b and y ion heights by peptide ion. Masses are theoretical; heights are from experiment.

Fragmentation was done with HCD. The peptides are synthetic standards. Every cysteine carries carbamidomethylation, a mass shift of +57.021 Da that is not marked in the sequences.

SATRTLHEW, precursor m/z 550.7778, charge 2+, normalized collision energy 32
mz 159.076 intensity 5 label b2
mz 205.097 intensity 16 label y1
mz 260.124 intensity 1 label b3
mz 334.140 intensity 6 label y2
mz 384.212 intensity 100 label b7++
mz 416.225 intensity 5 label b4
mz 448.733 intensity 92 label b8++
mz 471.199 intensity 13 label y3
mz 471.743 intensity 2 label y7++
mz 507.262 intensity 3 label y8++
mz 517.273 intensity 10 label b5
mz 584.283 intensity 1 label y4
mz 630.357 intensity 69 label b6
mz 685.330 intensity 2 label y5
mz 767.416 intensity 88 label b7
mz 841.432 intensity 2 label y6
mz 896.458 intensity 20 label b8
mz 942.479 intensity 9 label y7

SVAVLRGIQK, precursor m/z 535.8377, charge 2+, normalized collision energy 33
mz 147.113 intensity 14 label y1
mz 187.108 intensity 36 label b2
mz 258.145 intensity 33 label b3
mz 275.171 intensity 3 label y2
mz 357.213 intensity 4 label b4
mz 398.756 intensity 1 label b8++
mz 407.269 intensity 5 label y7++
mz 442.787 intensity 27 label y8++
mz 445.277 intensity 4 label y4
mz 492.322 intensity 6 label y9++
mz 601.378 intensity 8 label y5
mz 626.398 intensity 4 label b6
mz 683.420 intensity 3 label b7
mz 714.462 intensity 28 label y6
mz 796.504 intensity 21 label b8
mz 813.531 intensity 28 label y7
mz 884.568 intensity 100 label y8
mz 924.562 intensity 17 label b9

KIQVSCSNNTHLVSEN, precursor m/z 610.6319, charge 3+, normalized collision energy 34
mz 133.061 intensity 100 label y1
mz 242.186 intensity 4 label b2
mz 262.103 intensity 4 label y2
mz 278.676 intensity 1 label b5++
mz 349.135 intensity 4 label y3
mz 370.245 intensity 8 label b3
mz 469.313 intensity 9 label b4
mz 556.345 intensity 4 label b5
mz 557.760 intensity 2 label y10++
mz 566.774 intensity 7 label b10++
mz 635.304 intensity 41 label b11++
mz 691.846 intensity 21 label b12++
mz 716.376 intensity 3 label b6
mz 741.380 intensity 10 label b13++
mz 784.896 intensity 5 label b14++
mz 849.417 intensity 2 label b15++
mz 1031.494 intensity 3 label b9
mz 1114.512 intensity 5 label y10
mz 1132.542 intensity 12 label b10

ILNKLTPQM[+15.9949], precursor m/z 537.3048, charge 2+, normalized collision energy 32
mz 166.053 intensity 37 label y1
mz 227.175 intensity 21 label b2
mz 294.112 intensity 8 label y2
mz 341.218 intensity 5 label b3
mz 391.165 intensity 100 label y3
mz 469.313 intensity 9 label b4
mz 492.212 intensity 18 label y4
mz 582.397 intensity 10 label b5
mz 605.296 intensity 1 label y5
mz 683.445 intensity 22 label b6
mz 733.391 intensity 6 label y6
mz 780.498 intensity 2 label b7
mz 847.434 intensity 40 label y7
mz 908.556 intensity 4 label b8
mz 960.518 intensity 15 label y8

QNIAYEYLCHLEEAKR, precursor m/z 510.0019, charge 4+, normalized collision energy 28
mz 175.119 intensity 8 label y1
mz 187.629 intensity 6 label y3++
mz 243.109 intensity 8 label b2
mz 303.214 intensity 2 label y2
mz 348.175 intensity 3 label y8+++
mz 356.193 intensity 7 label b3
mz 373.214 intensity 2 label y6++
mz 374.251 intensity 5 label y3
mz 385.869 intensity 4 label y9+++
mz 427.230 intensity 10 label b4
mz 440.224 intensity 13 label y10+++
mz 441.743 intensity 21 label y7++
mz 483.238 intensity 3 label y11+++
mz 503.294 intensity 7 label y4
mz 521.759 intensity 59 label y8++
mz 537.593 intensity 17 label y12+++
mz 561.272 intensity 7 label y13+++
mz 578.301 intensity 50 label y9++
mz 590.293 intensity 6 label b5
mz 632.336 intensity 12 label y5
mz 659.832 intensity 100 label y10++
mz 719.336 intensity 6 label b6
mz 724.354 intensity 53 label y11++
mz 745.420 intensity 13 label y6
mz 805.885 intensity 20 label y12++
mz 841.404 intensity 11 label y13++
mz 882.479 intensity 9 label y7
mz 1042.510 intensity 5 label y8

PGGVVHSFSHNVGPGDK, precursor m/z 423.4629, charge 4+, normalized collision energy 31
mz 147.113 intensity 42 label y1
mz 155.081 intensity 18 label b2
mz 208.611 intensity 6 label y4++
mz 212.103 intensity 21 label b3
mz 262.140 intensity 16 label y2
mz 274.153 intensity 24 label b6++
mz 311.171 intensity 49 label b4
mz 317.669 intensity 9 label b7++
mz 319.161 intensity 14 label y3
mz 335.835 intensity 21 label b10+++
mz 373.849 intensity 59 label b11+++
mz 391.203 intensity 4 label b8++
mz 406.872 intensity 3 label b12+++
mz 410.240 intensity 27 label b5
mz 412.206 intensity 13 label y8++
mz 416.214 intensity 46 label y4
mz 425.879 intensity 8 label b13+++
mz 427.871 intensity 8 label y12+++
mz 434.719 intensity 8 label b9++
mz 455.723 intensity 11 label y9++
mz 460.893 intensity 3 label y13+++
mz 473.235 intensity 100 label y5
mz 477.237 intensity 2 label b15+++
mz 503.249 intensity 28 label b10++
mz 512.923 intensity 3 label y15+++
mz 529.257 intensity 5 label y10++
mz 531.930 intensity 12 label y16+++
mz 560.270 intensity 21 label b11++
mz 572.304 intensity 24 label y6
mz 572.773 intensity 18 label y11++
mz 634.331 intensity 2 label b7
mz 638.315 intensity 3 label b13++
mz 641.302 intensity 12 label y12++
mz 686.347 intensity 16 label y7
mz 690.836 intensity 3 label y13++
mz 781.399 intensity 4 label b8
mz 823.406 intensity 4 label y8
mz 868.431 intensity 8 label b9
mz 910.438 intensity 4 label y9
mz 1057.506 intensity 1 label y10
mz 1144.538 intensity 3 label y11

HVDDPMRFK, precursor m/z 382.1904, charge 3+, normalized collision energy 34
mz 147.113 intensity 100 label y1
mz 237.135 intensity 49 label b2
mz 294.181 intensity 10 label y2
mz 339.691 intensity 58 label y5++
mz 352.162 intensity 27 label b3
mz 426.195 intensity 5 label b7++
mz 450.282 intensity 37 label y3
mz 467.188 intensity 77 label b4
mz 504.253 intensity 14 label y8++
mz 581.323 intensity 91 label y4
mz 678.376 intensity 30 label y5
mz 908.429 intensity 6 label y7

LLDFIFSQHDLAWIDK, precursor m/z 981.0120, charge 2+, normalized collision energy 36
mz 147.113 intensity 16 label y1
mz 227.175 intensity 36 label b2
mz 262.140 intensity 48 label y2
mz 342.202 intensity 100 label b3
mz 375.224 intensity 24 label y3
mz 489.271 intensity 25 label b4
mz 499.259 intensity 2 label y8++
mz 561.303 intensity 20 label y4
mz 602.355 intensity 3 label b5
mz 606.804 intensity 2 label y10++
mz 632.340 intensity 15 label y5
mz 680.338 intensity 5 label y11++
mz 745.424 intensity 16 label y6
mz 860.451 intensity 12 label y7
mz 997.510 intensity 19 label y8
mz 1125.569 intensity 2 label y9
mz 1212.601 intensity 14 label y10
mz 1216.600 intensity 11 label b10
mz 1359.669 intensity 10 label y11
mz 1400.721 intensity 9 label b12
mz 1472.753 intensity 2 label y12